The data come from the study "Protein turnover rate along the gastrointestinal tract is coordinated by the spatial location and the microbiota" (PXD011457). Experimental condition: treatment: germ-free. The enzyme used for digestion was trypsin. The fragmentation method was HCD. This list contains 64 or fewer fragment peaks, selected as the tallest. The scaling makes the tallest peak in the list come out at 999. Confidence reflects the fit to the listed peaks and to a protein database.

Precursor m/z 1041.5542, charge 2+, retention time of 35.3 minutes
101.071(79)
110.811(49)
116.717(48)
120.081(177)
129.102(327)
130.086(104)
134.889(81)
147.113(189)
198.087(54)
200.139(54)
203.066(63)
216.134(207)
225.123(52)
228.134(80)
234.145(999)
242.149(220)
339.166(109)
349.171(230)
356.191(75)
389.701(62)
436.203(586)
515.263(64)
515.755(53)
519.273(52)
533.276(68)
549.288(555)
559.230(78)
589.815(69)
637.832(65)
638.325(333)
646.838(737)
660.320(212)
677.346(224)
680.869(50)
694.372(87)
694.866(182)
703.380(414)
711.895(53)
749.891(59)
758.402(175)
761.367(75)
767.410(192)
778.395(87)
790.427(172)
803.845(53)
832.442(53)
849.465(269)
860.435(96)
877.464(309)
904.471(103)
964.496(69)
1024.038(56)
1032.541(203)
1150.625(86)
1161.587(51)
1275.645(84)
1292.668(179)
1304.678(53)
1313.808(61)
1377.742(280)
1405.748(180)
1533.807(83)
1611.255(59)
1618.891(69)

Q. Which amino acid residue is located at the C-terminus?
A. K, that is, lysine.

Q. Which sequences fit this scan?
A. QNLERHVSTLNIQLSDSK
Reliability: 98%

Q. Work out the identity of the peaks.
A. a1 = 101.071, y1-H2O = 129.102, y1-NH3 = 130.086, y1 = 147.113, NL-CO internal = 200.139, SD internal = 203.066, y2-H2O = 216.134, NL internal = 228.134, y2 = 234.145, IQ internal = 242.149, b3-NH3 = 339.166, y3 = 349.171, b3 = 356.191, y4 = 436.203, b9^2 = 533.276, y5 = 549.288, b10^2 = 589.815, b11-H2O^2 = 637.832, b11-NH3^2 = 638.325, b11^2 = 646.838, y6-NH3 = 660.320, y6 = 677.346, b12-H2O^2 = 694.372, b12-NH3^2 = 694.866, b12^2 = 703.380, b13-H2O^2 = 758.402, b6-NH3 = 761.367, b13^2 = 767.410, b6 = 778.395, y7 = 790.427, a7 = 849.465, b7-NH3 = 860.435, b7 = 877.464, y8 = 904.471, b8 = 964.496, prec-H2O^2 = 1032.541, b11-NH3 = 1275.645, b11 = 1292.668, b12 = 1405.748, b13 = 1533.807

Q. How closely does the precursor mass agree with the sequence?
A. The mass error is +3.5 ppm, as the calculated m/z is 1041.5505.

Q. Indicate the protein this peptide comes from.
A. Myosin-11 (Myh11, O08638), residues 1360 to 1377.

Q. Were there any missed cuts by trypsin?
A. The count is 1, after R5.